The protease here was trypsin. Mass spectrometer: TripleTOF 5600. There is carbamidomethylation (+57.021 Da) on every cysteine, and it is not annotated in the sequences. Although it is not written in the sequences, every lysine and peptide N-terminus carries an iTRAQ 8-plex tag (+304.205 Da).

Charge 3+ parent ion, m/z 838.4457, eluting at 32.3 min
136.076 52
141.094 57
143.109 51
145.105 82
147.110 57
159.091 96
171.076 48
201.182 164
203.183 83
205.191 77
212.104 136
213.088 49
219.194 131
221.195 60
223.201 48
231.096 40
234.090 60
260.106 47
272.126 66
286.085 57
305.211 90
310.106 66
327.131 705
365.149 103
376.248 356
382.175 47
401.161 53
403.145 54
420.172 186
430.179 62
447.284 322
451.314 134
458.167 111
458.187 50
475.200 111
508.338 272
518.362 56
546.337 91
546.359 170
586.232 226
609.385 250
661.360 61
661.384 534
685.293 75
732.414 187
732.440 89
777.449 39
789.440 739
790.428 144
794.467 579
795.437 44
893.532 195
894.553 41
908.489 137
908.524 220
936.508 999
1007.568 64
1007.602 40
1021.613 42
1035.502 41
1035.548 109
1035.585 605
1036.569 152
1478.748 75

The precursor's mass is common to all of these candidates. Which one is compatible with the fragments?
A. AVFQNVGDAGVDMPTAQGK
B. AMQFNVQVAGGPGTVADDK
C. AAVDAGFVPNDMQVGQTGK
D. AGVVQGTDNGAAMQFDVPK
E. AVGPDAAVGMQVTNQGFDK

C = AAVDAGFVPNDMQVGQTGK. Series b and y, matched ions: 4 for A, 2 for B, 14 for C, 2 for D and 2 for E.

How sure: confident
Matched peaks:
212.104 → int PN
260.106 → int MQ
305.211 → tag ion
327.131 → int PND
376.248 → b1+
447.284 → b2+
451.314 → y1+
458.167 → int PNDM
508.338 → y2+
518.362 → a3+
546.359 → b3+
609.385 → y3+
661.384 → b4+
685.293 → int PNDMQV
732.414 → b5+
777.449 → y5-NH3+
789.440 → b6+
794.467 → y5+
893.532 → y6+
936.508 → b7+
1035.585 → b8+
1478.748 → y11+